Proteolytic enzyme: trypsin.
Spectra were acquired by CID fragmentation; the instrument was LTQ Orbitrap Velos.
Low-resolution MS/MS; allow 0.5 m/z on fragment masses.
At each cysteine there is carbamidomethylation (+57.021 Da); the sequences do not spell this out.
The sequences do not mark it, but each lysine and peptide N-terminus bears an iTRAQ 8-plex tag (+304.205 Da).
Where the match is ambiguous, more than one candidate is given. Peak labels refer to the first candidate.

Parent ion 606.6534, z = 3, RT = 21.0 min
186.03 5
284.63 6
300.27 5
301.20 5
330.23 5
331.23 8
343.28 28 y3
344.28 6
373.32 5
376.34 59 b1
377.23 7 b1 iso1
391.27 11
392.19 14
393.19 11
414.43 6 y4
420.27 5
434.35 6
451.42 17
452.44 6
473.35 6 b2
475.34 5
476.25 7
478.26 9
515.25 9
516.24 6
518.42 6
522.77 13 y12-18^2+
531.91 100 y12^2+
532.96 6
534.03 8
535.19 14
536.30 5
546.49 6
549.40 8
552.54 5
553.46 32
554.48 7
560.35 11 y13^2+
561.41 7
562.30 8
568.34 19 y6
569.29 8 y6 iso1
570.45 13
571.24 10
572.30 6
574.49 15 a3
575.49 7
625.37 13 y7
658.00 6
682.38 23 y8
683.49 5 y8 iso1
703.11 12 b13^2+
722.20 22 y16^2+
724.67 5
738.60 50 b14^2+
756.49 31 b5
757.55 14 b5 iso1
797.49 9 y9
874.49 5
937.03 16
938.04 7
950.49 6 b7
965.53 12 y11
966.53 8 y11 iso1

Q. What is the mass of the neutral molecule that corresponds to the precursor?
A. That works out to 1816.938 Da: (m/z − 1.00728) × 3.

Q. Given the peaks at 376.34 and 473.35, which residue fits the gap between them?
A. Spacing 97.01 -> proline (P), residue mass 97.05.

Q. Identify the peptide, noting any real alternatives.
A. APEPGPPADGGPGAPAR
Estimated probability: 99%